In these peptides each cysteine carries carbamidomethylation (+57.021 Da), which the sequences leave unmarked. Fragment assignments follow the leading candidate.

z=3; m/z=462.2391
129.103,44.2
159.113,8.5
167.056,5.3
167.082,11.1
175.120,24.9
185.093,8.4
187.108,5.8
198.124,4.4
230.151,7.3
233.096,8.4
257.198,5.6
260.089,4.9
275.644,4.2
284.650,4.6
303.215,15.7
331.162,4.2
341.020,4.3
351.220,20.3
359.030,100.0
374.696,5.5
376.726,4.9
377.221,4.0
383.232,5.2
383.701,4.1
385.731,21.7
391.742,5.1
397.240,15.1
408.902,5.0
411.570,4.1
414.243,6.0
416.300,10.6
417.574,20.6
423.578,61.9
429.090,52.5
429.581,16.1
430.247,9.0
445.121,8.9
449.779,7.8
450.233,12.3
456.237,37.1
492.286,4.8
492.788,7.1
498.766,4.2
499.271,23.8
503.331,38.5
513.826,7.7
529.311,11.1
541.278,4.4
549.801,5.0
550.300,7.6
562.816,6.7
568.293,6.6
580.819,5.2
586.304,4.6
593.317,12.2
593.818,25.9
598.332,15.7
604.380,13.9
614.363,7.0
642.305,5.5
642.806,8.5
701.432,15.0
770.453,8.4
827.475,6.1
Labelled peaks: 175.12 -> y1, 303.22 -> y2, 416.30 -> y3, 503.33 -> y4, 604.38 -> y5, 701.43 -> y6, 351.22 -> y6++, 498.77 -> y8++, 562.82 -> y9++, 770.45 -> y7-H3PO4, 385.73 -> y7-H3PO4++, 449.78 -> y8-H3PO4++, 513.83 -> y9-H3PO4++, 499.27 -> b4-H2O, 586.30 -> b5-H3PO4, 233.10 -> a2, 429.58 -> precursor-H3PO4+++, 456.24 -> precursor-H2O+++
Top candidate: EMKKS(ph)PTSLKR
Conf.: very strong
Could also be: none in contention
PTMs: phosphorylation on S5; Theoretical neutral mass: 1383.6945 Da; Mass error: +0.7 ppm; Explained intensity: 33%; Order not shown by the fragments: E1-M2, K4-S5

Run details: The study's record names Saccharomyces cerevisiae and Homo sapiens. Recorded for this sample: extract: phosphopeptides (Fe(III)-IMAC enrichment). Acquisition was done on Orbitrap Fusion Lumos.